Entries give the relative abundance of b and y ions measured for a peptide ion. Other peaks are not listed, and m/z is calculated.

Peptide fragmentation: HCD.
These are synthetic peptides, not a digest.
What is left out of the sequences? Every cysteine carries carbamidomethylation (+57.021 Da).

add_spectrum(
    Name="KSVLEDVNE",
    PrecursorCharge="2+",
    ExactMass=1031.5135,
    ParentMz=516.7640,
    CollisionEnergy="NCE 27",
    mass_to_charge=np.array([148.060,216.134,262.103,315.203,336.682,361.172,386.216,428.287,443.237,476.199,557.329,605.241,672.356,718.325,771.425,885.468]),
    rel=np.array([72,6,65,16,7,4,2,29,2,4,34,3,100,2,84,50]),
    ion=["y1+","b2+","y2+","b3+","b6++","y3+","b7++","b4+","b8++","y4+","b5+","y5+","b6+","y6+","b7+","b8+"]
)

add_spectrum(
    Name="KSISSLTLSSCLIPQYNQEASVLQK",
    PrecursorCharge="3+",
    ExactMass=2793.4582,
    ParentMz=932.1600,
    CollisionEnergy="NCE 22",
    mass_to_charge=np.array([147.113,275.171,388.255,487.324,574.356,582.800,590.304,616.366,639.342,645.393,695.884,702.859,717.414,759.402,774.436,808.440,815.944,830.498,902.494,917.530,1016.537,1075.544,1146.599,1164.593,1179.600,1277.677,1307.659,1390.761,1404.712,1517.796]),
    rel=np.array([1,2,5,1,1,4,1,2,12,2,11,100,1,5,2,1,1,3,2,2,4,1,1,5,3,15,1,30,52,1]),
    ion=["y1+","y2+","y3+","y4+","y5+","b11++","y10++","b6+","b12++","y6+","b13++","y12++","b7+","y13++","y7+","b15++","y14++","b8+","y8+","b9+","y9+","b19++","y20++","b11+","y10+","b12+","y11+","b13+","y12+","y13+"]
)

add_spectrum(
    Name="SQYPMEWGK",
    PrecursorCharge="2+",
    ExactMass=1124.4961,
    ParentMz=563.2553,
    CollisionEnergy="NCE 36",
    mass_to_charge=np.array([147.113,204.134,216.098,374.178,379.161,390.214,519.256,650.297,747.349,910.413]),
    rel=np.array([5,15,100,11,5,42,17,14,62,23]),
    ion=["y1+","y2+","b2+","y6++","b3+","y3+","y4+","y5+","y6+","y7+"]
)

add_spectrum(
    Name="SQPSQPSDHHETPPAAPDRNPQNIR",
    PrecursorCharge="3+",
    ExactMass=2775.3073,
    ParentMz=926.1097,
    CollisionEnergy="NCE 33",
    mass_to_charge=np.array([175.119,216.098,313.151,449.254,627.357,674.858,723.384,773.908,838.429,897.501,906.959,975.488,1076.518,1125.044,1232.589,1281.116]),
    rel=np.array([15,47,28,14,13,6,46,29,20,12,42,64,7,100,14,48]),
    ion=["y1+","b2+","b3+","y7++","y5+","y12++","y13++","y14++","y15++","y7+","y16++","y17++","y19++","y20++","y22++","y23++"]
)

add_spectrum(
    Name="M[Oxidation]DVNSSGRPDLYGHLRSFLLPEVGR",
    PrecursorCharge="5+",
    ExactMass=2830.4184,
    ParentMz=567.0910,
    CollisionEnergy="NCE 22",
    mass_to_charge=np.array([175.119,232.140,263.070,279.156,331.209,335.698,362.138,460.251,557.304,586.333,670.388,683.658,721.353,759.048,1081.526]),
    rel=np.array([3,3,8,100,11,6,5,11,100,4,5,8,66,46,6]),
    ion=["y1+","y2+","b2+","y5++","y3+","y6++","b3+","y4+","y5+","y15+++","y6+","b18+++","b19+++","b20+++","b19++"]
)

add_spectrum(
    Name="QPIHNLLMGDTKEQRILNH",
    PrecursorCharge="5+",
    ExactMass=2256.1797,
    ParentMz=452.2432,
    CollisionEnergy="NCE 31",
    mass_to_charge=np.array([156.077,226.119,270.120,346.533,380.216,383.204,390.727,418.558,437.565,450.240,455.249,481.245,496.288,518.940,519.296,569.820,627.333,652.389,655.844,721.364,777.906,780.448,909.490]),
    rel=np.array([100,3,13,6,55,7,17,3,15,2,30,26,6,5,16,20,7,3,41,20,3,5,7]),
    ion=["y1+","b2+","y2+","y8+++","y9+++","y3+","y6++","y10+++","y11+++","b12+++","y7++","y12+++","y4+","y13+++","y8++","y9++","y10++","y5+","y11++","y12++","y13++","y6+","y7+"]
)

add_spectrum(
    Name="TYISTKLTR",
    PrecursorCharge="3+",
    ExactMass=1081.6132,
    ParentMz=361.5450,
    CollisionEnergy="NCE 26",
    mass_to_charge=np.array([175.119,195.129,259.176,265.118,276.167,309.700,353.216,378.202,389.251,409.758,465.234,491.290,517.346,618.393,705.425,818.509]),
    rel=np.array([14,1,8,13,12,17,88,1,39,89,1,33,26,37,100,4]),
    ion=["y1+","y3++","y4++","b2+","y2+","y5++","y6++","b3+","y3+","y7++","b4+","y8++","y4+","y5+","y6+","y7+"]
)

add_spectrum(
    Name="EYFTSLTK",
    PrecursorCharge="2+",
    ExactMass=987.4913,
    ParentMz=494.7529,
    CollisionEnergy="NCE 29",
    mass_to_charge=np.array([147.113,248.160,293.113,348.700,361.245,448.277,549.324,696.393,859.456]),
    rel=np.array([14,30,9,24,13,64,100,95,5]),
    ion=["y1+","y2+","b2+","y6++","y3+","y4+","y5+","y6+","y7+"]
)

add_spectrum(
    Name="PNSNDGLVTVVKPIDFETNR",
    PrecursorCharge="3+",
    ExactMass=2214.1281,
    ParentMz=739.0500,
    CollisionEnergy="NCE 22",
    mass_to_charge=np.array([175.119,212.103,299.135,390.210,496.246,528.205,560.293,609.828,659.362,666.321,709.886,759.420,775.415,844.473,901.986,959.007,991.484,997.495,1002.523,1059.545,1096.563,1119.579,1218.648,1224.658]),
    rel=np.array([18,70,13,10,37,20,26,100,19,31,22,26,24,45,17,27,89,14,93,33,26,9,25,10]),
    ion=["y1+","b2+","b3+","y3+","y8++","b5+","y9++","y10++","y11++","y5+","y12++","y13++","b15++","y15++","y16++","y17++","y8+","b10+","y18++","y19++","b11+","y9+","y10+","b12+"]
)

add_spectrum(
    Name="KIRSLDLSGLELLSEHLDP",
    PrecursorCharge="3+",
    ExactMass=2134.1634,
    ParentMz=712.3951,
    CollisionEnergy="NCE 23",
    mass_to_charge=np.array([116.071,231.098,542.330,606.851,663.393,697.315,711.877,719.935,763.451,810.399,923.483,953.044,1010.557,1052.526]),
    rel=np.array([15,4,7,16,14,7,100,11,4,5,6,5,26,6]),
    ion=["y1+","y2+","b10++","b11++","b12++","y6+","y13++","b13++","b14++","y7+","y8+","b17++","b18++","y9+"]
)

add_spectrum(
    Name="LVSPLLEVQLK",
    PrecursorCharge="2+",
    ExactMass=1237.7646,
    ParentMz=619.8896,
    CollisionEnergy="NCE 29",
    mass_to_charge=np.array([147.113,213.160,260.197,300.192,388.255,421.771,470.297,487.324,513.813,616.366,729.451,842.535,939.587,1026.619]),
    rel=np.array([45,100,22,32,7,6,93,15,90,31,38,22,61,92]),
    ion=["y1+","b2+","y2+","b3+","y3+","y7++","y8++","y4+","y9++","y5+","y6+","y7+","y8+","y9+"]
)

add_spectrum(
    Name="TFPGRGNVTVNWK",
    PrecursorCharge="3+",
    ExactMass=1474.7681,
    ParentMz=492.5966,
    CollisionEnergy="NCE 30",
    mass_to_charge=np.array([147.113,249.123,333.192,447.235,537.296,546.303,565.807,614.333,647.351,687.867]),
    rel=np.array([10,8,7,7,1,4,5,100,5,1]),
    ion=["y1+","b2+","y2+","y3+","y9++","y4+","y10++","y11++","y5+","y12++"]
)

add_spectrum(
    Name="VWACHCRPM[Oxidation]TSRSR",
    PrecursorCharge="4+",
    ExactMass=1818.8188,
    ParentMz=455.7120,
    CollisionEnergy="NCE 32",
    mass_to_charge=np.array([175.119,286.155,435.208,488.552,503.764,512.231,574.257,583.779,652.309,732.324,767.843]),
    rel=np.array([9,11,17,25,3,100,48,7,11,8,4]),
    ion=["y1+","b2+","y10+++","y11+++","y8++","y12+++","y13+++","y9++","y10++","y11++","y12++"]
)

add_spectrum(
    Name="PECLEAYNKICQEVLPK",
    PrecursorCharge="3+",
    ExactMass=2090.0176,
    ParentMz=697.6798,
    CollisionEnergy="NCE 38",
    mass_to_charge=np.array([147.113,227.103,244.166,357.250,387.133,456.318,500.217,629.260,700.297,713.419,863.360,873.450,977.403,1105.498,1114.629,1218.582]),
    rel=np.array([26,40,100,12,47,4,12,13,15,1,4,10,3,2,2,1]),
    ion=["y1+","b2+","y2+","y3+","b3+","y4+","b4+","b5+","b6+","y6+","b7+","y7+","b8+","b9+","y9+","b10+"]
)